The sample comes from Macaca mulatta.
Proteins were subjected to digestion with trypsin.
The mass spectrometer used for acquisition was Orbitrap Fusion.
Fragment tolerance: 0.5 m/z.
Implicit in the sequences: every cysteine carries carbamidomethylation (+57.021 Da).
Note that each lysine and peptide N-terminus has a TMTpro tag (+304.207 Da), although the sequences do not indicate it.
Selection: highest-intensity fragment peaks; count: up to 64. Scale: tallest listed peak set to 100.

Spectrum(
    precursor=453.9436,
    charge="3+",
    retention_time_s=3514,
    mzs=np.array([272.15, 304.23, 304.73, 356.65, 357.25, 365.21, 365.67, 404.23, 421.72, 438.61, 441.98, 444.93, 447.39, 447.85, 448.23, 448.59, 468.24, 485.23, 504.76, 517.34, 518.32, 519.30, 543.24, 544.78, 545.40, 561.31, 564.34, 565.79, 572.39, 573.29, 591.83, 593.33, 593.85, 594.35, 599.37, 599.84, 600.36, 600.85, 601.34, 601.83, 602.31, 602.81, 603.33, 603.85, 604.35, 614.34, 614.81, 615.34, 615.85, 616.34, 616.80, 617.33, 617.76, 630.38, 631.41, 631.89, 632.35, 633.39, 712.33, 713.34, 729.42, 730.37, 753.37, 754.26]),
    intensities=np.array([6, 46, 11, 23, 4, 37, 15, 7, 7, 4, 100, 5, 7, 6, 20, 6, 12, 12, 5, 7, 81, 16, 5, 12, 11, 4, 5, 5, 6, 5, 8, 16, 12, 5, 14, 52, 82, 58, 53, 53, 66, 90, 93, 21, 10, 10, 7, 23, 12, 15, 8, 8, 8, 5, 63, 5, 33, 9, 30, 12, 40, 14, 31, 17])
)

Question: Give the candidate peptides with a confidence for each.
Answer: VNLPFGRPR
Match probability: 0.99

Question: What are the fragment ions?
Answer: {"y2": 272.15, "y4": 485.23, "y6": 729.42, "y6++": 365.67, "y7++": 421.72, "b1": 404.23, "b2": 518.32, "b3": 631.41, "b7++": 544.78, "b8++": 593.33, "b3-NH3": 614.34, "a3": 603.33, "precursor-H2O+++": 448.23, "b2 isotope": 519.30, "y6 isotope": 730.37}

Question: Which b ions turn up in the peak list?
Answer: b1, b2, b3, b7 and b8.